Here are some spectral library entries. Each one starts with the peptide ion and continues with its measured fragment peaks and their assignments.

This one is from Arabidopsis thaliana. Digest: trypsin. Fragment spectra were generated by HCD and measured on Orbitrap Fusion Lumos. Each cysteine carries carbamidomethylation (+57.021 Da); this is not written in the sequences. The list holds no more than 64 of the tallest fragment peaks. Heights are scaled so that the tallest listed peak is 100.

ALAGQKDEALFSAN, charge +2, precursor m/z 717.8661
<pre>
129.102 / 13.4
131.082 / 9.0 "int(SA-CO)"
133.061 / 100.0 "y1"
136.076 / 19.0
147.113 / 8.0
157.134 / 40.9 "a2"
159.077 / 17.1 "int(SA)"
175.119 / 7.7
178.354 / 9.2
185.129 / 38.4 "b2"
186.088 / 5.2 "y2-H2O"
187.071 / 26.4 "y2-NH3"
204.098 / 53.2 "y2"
215.139 / 5.0
217.097 / 24.2 "int(FS-H2O)"
226.155 / 16.1
235.108 / 10.4 "int(FS)"
235.144 / 6.7
244.166 / 97.6
256.166 / 10.8 "b3"
257.125 / 6.7 "int(AGQ)"
263.139 / 6.4
288.135 / 16.8
291.130 / 25.1 "y3"
316.115 / 8.3 "int(DEA)"
330.181 / 9.2
362.135 / 7.1
429.206 / 11.7 "int(GQKD)"
438.199 / 11.4 "y4"
441.245 / 10.8 "b5"
442.728 / 13.6 "b9 2+"
444.211 / 5.1 "int(KDEA)"
485.273 / 5.0
499.269 / 5.5 "b10 2+"
500.243 / 5.0
557.293 / 17.8
569.341 / 7.5 "b6"
629.295 / 8.7
684.368 / 10.9 "b7"
685.363 / 5.8
700.335 / 21.3
704.360 / 8.9
742.373 / 14.2
766.363 / 11.9
796.386 / 5.6 "b8-NH3"
813.410 / 41.1 "b8"
856.454 / 5.3 "a9"
867.417 / 9.7 "b9-NH3"
884.447 / 77.2 "b9"
889.446 / 7.3
953.470 / 7.9
960.477 / 11.9
969.532 / 7.7 "a10"
979.508 / 8.4
997.531 / 74.8 "b10"
1029.502 / 9.3
1030.489 / 8.2
1031.514 / 7.1
1047.508 / 6.3
1073.559 / 6.1
1100.540 / 4.9
1144.594 / 13.4 "b11"
1213.626 / 5.5 "b12-H2O"
1231.619 / 6.0
</pre>
Confidence: firm